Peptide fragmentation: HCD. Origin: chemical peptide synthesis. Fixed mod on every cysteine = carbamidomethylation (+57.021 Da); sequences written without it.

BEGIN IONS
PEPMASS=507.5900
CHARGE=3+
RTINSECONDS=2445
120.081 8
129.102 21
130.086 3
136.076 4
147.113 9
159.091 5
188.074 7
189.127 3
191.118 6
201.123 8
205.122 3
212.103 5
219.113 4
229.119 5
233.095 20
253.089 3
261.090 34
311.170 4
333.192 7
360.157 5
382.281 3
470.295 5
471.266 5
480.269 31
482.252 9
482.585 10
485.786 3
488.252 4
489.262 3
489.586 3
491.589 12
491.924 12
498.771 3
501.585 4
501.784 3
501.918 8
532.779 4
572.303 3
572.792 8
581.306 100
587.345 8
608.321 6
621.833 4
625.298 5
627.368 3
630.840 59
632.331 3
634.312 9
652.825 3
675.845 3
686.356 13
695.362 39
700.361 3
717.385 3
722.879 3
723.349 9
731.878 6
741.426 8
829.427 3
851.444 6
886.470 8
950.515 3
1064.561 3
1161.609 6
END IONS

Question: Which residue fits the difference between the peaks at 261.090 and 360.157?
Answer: The step is 99.067; valine (V) has residue mass 99.068 and matches it.

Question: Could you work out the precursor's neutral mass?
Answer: It is 1519.748 Da, since (m/z − 1.00728) × 3 gives that value.

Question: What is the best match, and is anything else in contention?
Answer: {"MEVPNVKDFQWK": "99%"}

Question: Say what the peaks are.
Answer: imm. F = 120.081, y1-H2O = 129.102, y1-NH3 = 130.086, y1 = 147.113, imm. W = 159.091, int. EV-CO = 201.123, int. PN = 212.103, int. EV = 229.119, a2 = 233.095, b2 = 261.090, int. VPN = 311.170, y2 = 333.192, b3 = 360.157, precursor-H2O+++ = 501.585, precursor-NH3+++ = 501.918, y8++ = 532.779, y9-H2O++ = 572.303, y9-NH3++ = 572.792, y9++ = 581.306, y4 = 608.321, y10-H2O++ = 621.833, y10++ = 630.840, y11-H2O++ = 686.356, y11++ = 695.362, y5 = 723.349, y6 = 851.444, y7 = 950.515, y8 = 1064.561, y9 = 1161.609

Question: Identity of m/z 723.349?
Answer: Peak m/z 723.349 -> y5: the last 5 residues (DFQWK), charge 1+.